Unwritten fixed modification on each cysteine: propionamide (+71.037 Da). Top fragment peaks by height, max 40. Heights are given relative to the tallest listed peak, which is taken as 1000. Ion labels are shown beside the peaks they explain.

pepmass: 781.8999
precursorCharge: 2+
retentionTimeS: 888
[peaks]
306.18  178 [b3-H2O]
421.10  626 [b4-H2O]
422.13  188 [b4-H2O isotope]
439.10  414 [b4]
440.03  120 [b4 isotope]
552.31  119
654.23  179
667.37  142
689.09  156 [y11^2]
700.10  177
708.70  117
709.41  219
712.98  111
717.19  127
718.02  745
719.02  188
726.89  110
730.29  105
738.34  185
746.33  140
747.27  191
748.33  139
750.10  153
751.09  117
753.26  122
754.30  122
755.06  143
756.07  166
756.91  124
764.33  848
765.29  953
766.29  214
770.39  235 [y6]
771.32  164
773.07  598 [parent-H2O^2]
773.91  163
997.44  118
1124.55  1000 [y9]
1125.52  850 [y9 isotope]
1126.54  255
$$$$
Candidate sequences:
#1 EGHDPKEPEQLRK (prob. 90%)
Modified residues: none; Molecular formula: C66H107N21O23; Calculated monoisotopic mass: 1561.7849 Da; Precursor error: +0.2 ppm; Share of listed intensity explained: 40%; Bond coverage: 3 of 12; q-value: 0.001; Observed mass: 1561.785 Da

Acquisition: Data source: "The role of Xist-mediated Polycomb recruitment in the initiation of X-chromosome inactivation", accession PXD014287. The sample material stems from Mus musculus. Recorded for this sample: strain: male embryonic stem cells, Xist-TetOP; material: differentiating embryonic stem cells; treatment: doxycycline (Xist induction); dose: 1.5 µg/ml; time: day 3 of differentiation; medium: LIF withdrawal differentiation medium (DMEM, 10% FBS); extract: Xist ChIRP pull-down, SDS-PAGE separated. The digestion used trypsin. The measurements were made on LTQ Orbitrap Velos. Low-resolution MS/MS; allow 0.5 m/z on fragment masses.